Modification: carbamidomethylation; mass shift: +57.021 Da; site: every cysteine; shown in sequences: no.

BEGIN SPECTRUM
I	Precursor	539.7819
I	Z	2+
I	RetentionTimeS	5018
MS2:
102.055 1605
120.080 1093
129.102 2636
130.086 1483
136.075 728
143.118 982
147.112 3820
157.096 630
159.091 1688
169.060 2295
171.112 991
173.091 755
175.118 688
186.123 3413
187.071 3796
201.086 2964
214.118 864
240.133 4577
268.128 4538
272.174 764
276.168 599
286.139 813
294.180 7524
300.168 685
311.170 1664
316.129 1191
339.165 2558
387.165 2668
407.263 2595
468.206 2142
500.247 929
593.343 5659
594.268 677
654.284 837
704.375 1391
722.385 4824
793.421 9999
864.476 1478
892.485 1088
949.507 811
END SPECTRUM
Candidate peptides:
* EGVAEWIFK | secure
Molecular formula: C52H75N11O14
Explained intensity: 84%
Bonds covered: 8 of 8
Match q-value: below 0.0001
Protein match: Peptidase M16 N-terminal domain-containing protein (AXG93_786s1010, A0A176WJH7)
Position in protein: 377-385
Precursor neutral mass: 1077.549 Da
Annotation:
147.112  y1 +K
294.180  y2 +F
407.263  y3 +I
593.343  y4 +W
722.385  y5 +E
793.421  y6 +A
892.485  y7 +V
949.507  y8 +G
187.071  b2 +EG
286.139  b3 +V
129.102  y1-H2O
130.086  y1-NH3
276.168  y2-H2O
704.375  y5-H2O
169.060  b2-H2O
268.128  b3-H2O
339.165  b4-H2O
468.206  b5-H2O
654.284  b6-H2O
102.055  a1
143.118  VA-CO internal
157.096  GV internal
171.112  VA internal
173.091  AE-CO internal
201.086  AE internal
272.174  WI-CO internal
300.168  WI internal
316.129  EW internal
387.165  AEW internal
500.247  AEWI internal
120.080  immonium F
159.091  immonium W

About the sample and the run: Species of origin: Marchantia polymorpha. Sample details: run type: fraction series; material: thallus with rhizoids; pooled conditions: Tak-1, Tak-2, Mpfer-1, Mpmri-1; extract: strong cation exchange fractionation; fraction: SCX fraction 8. Digestion: trypsin. The spectra come from Q Exactive Plus, and fragmentation was by HCD.